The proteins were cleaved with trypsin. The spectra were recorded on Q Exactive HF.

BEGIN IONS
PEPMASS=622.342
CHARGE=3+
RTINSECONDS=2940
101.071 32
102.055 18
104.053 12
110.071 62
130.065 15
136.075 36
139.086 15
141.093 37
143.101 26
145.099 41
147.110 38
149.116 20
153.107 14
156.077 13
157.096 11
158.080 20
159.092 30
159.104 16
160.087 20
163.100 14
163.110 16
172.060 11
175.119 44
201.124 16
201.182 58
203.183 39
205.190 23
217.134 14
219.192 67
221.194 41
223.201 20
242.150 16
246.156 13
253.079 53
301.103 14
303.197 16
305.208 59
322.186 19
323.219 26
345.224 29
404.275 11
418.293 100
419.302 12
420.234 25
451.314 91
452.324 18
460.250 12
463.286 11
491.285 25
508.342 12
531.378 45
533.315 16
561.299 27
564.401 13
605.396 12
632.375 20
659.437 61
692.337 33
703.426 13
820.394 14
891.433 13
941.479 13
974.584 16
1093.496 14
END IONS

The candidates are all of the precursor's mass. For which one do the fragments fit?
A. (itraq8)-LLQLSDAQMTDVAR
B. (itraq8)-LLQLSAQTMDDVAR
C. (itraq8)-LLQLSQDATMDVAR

A fits best. Matches among the b and y ions: 13 for A, 8 for B and 9 for C.

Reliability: confident, 99%
Matched peaks: 101.071 (imm Q), 104.053 (imm M), 175.119 (y1), 246.156 (y2), 345.224 (y3), 418.293 (b1), 460.250 (y4), 531.378 (b2), 561.299 (y5), 659.437 (b3), 692.337 (y6), 820.394 (y7), 891.433 (y8), 974.584 (b6), 1093.496 (y10)